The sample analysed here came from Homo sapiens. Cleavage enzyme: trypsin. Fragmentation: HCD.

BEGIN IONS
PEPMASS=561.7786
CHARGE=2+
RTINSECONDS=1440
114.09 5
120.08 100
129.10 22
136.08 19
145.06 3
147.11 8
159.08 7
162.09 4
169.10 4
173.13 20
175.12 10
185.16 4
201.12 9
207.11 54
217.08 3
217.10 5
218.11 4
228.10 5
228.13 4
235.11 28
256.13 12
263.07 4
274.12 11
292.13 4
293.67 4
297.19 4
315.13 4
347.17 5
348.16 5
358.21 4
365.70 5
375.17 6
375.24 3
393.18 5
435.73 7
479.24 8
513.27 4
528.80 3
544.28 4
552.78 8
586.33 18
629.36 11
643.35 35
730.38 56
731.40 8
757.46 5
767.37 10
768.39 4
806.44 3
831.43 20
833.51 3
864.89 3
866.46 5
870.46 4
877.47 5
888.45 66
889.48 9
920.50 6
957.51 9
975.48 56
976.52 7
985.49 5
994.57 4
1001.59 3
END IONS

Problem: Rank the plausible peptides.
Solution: FSGTSGPNSLR (0.99)

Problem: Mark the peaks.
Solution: 120.08 imm F | 145.06 internal-SG | 159.08 internal-GT | 173.13 internal-SL-CO | 175.12 y1 | 201.12 internal-SL | 207.11 a2 | 217.10 b2-H2O | 235.11 b2 | 274.12 b3-H2O | 292.13 b3 | 293.67 y5++ | 358.21 y3-NH3 | 365.70 y7++ | 375.17 b4-H2O | 375.24 y3 | 393.18 b4 | 435.73 y9-H2O++ | 479.24 y10-H2O++ | 552.78 precursor-H2O++ | 586.33 y5 | 643.35 y6 | 730.38 y7 | 831.43 y8 | 888.45 y9 | 975.48 y10